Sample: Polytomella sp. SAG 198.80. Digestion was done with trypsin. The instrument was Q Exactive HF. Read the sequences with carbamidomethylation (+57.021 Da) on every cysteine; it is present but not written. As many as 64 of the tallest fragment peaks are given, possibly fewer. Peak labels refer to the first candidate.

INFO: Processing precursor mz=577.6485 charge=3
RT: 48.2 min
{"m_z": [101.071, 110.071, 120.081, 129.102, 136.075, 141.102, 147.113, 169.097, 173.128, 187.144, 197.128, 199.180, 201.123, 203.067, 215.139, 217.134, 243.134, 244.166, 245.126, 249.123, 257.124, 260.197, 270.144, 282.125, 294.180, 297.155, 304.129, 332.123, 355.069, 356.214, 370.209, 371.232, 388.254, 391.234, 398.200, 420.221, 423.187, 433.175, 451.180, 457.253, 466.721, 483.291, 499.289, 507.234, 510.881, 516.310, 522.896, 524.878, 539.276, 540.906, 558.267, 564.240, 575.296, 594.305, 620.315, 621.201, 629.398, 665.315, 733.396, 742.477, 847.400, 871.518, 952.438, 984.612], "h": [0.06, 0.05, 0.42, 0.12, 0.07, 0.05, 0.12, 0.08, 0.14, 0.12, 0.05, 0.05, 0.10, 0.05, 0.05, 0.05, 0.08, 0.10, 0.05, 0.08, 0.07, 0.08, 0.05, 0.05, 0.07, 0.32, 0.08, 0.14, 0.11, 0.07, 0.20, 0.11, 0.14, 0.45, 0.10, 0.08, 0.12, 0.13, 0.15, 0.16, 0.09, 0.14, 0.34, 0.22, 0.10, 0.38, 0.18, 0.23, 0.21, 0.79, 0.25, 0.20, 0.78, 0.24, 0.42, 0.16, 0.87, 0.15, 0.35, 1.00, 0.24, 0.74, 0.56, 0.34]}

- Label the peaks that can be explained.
  - 147.113: y(1)+ +K
- 260.197: y(2)+ +L
- 388.254: y(3)+ +Q
- 516.310: y(4)+ +Q
- 629.398: y(5)+ +I
- 742.477: y(6)+ +L
- 871.518: y(7)+ +E
- 984.612: y(8)+ +L
- 203.067: b(2)+ +DS
- 451.180: b(4)+ +FT
- 129.102: y(1)-H2O+
- 371.232: y(3)-NH3+
- 499.289: y(4)-NH3+
- 332.123: b(3)-H2O+
- 433.175: b(4)-H2O+
- 423.187: a(4)+
- 270.144: internal TPA
- 297.155: internal PAQ
- 356.214: internal LEL
- 370.209: internal IQQ
- 398.200: internal TPAQ
- 483.291: internal LIQQ
- 101.071: immonium Q
- 120.081: immonium F

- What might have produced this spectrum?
  1) DSFTPAQLELIQQLK, confident

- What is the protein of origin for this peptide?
  CRAL-TRIO domain-containing protein (PPAR00522_LOCUS22163, A0A7S0VLS0, Polytomella parva), residues 6 to 20.

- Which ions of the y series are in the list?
  y1, y2, y3, y4, y5, y6, y7 and y8.

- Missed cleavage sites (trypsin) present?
  None.

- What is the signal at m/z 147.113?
  m/z 147.113: y(1)+, the last residue (K), charge 1+.